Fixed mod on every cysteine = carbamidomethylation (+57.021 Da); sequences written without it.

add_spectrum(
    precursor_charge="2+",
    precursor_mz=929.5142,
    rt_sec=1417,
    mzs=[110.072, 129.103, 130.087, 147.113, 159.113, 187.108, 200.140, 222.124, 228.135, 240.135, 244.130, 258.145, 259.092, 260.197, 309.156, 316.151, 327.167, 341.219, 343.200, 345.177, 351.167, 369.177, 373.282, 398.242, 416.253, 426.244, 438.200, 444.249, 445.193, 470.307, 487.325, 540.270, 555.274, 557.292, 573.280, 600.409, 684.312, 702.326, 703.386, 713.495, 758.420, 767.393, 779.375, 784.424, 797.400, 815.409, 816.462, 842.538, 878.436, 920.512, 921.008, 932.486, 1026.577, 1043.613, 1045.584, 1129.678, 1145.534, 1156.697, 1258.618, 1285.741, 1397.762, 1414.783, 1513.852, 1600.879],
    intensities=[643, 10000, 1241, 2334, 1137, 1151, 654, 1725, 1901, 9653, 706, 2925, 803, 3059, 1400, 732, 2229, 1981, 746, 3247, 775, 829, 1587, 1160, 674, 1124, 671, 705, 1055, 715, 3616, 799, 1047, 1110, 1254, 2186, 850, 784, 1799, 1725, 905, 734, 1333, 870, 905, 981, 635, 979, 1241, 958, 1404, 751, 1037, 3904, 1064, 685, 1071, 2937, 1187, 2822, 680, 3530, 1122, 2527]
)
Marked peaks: 147.11: y1 | 260.20: y2 | 373.28: y3 | 487.33: y4 | 600.41: y5 | 713.50: y6 | 842.54: y7 | 1043.61: y9 | 1156.70: y10 | 1285.74: y11 | 1414.78: y12 | 1513.85: y13 | 1600.88: y14 | 258.15: b2 | 345.18: b3 | 444.25: b4 | 702.33: b6 | 815.41: b7 | 1145.53: b10 | 1258.62: b11 | 129.10: y1-H2O | 130.09: y1-NH3 | 1026.58: y9-NH3 | 1397.76: y12-NH3 | 240.14: b2-H2O | 327.17: b3-H2O | 555.27: b5-H2O | 797.40: b7-H2O | 416.25: a4 | 920.51: p-H2O 2+ | 921.01: p-NH3 2+ | 159.11: int(SV-CO) | 187.11: int(SV) | 200.14: int(LN-CO) | 228.14: int(LN) | 259.09: int(EE) | 316.15: int(SVE) | 341.22: int(LLN) | 445.19: int(SVEE)
ID: EKSVEELNSELLNLLK
Match probability: 99%
Modifications: none
Molecular formula: C81H140N20O29
Calculated mass: 1857.0095 Da
Mass error: +2.3 ppm
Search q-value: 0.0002
Protein match: Large ribosomal subunit protein uL29 (rpmC, Q9KNZ2)
Location: 8-23
Taxon: Vibrio cholerae

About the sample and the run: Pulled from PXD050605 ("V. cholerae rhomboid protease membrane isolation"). The biological material was derived from Vibrio cholerae O1 biovar El Tor str. N16961. Recorded for this sample: strain: N16961; material: membrane fraction; fraction: gel band 10. Cleavage enzyme: trypsin. Tandem mass spectra were obtained on Orbitrap Fusion Lumos.